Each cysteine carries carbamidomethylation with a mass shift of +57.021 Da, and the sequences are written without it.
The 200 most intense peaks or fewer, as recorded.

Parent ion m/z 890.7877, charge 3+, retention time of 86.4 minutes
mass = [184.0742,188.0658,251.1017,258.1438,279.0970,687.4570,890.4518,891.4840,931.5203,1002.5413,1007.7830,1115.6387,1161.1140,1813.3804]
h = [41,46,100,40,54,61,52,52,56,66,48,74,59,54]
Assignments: 687.4570 y6; 931.5203 y8 +ED; 1002.5413 y9 +A; 1115.6387 y10 +L; 1161.1140 y20(2+); 279.0970 b2 +DY; 251.1017 a2
Sequences that fit: {"DYATDM(+15.99)QLIM(+15.99)DLLLAEDGKLLTR": "strong"}
Elemental formula: C115H192N28O40S2
Precursor mass error: +4.5 ppm
Explained intensity: 59%
Cleavages seen: 6 of 22
Protein match: Uncharacterized protein (ASPBRDRAFT_52813, A0A1L9UTF4)
Protein's organism: Aspergillus brasiliensis

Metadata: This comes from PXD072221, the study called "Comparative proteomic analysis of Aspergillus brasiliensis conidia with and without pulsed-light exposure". The sample was taken from Aspergillus brasiliensis CBS 101740. Sample details: strain: CBS 101740; material: conidia; treatment: untreated control; dose: 0 J/cm2. Peptides were generated by digestion with trypsin. Instrument: Q Exactive HF.